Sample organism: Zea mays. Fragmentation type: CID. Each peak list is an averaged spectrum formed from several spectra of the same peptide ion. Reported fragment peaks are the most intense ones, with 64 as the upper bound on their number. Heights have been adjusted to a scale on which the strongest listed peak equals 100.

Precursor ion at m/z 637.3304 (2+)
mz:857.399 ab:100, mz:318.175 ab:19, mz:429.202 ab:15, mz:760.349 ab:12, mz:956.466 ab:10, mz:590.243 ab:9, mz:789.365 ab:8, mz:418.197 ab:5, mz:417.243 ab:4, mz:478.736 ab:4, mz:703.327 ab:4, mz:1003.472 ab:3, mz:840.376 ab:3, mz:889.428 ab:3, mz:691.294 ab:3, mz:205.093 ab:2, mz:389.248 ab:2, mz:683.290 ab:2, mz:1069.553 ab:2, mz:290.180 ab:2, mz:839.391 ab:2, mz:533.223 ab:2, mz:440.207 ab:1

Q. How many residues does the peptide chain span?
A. Number of residues: 13.

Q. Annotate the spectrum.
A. 418.197 is y4 | 533.223 is y5 +D | 590.243 is y6 +G | 703.327 is y7 +L | 760.349 is y8 +G | 857.399 is y9 +P | 429.202 is y9^2 | 956.466 is y10 +V | 478.736 is y10^2 | 1069.553 is y11 +I | 205.093 is b2 +GF | 318.175 is b3 +I | 417.243 is b4 +V | 839.391 is y9-H2O | 840.376 is y9-NH3 | 290.180 is a3 | 389.248 is a4 | 440.207 is int(PGLGD)

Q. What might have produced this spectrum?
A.
1. GFIVPGLGDAGDR [99%]

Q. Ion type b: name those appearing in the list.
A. b2, b3 and b4.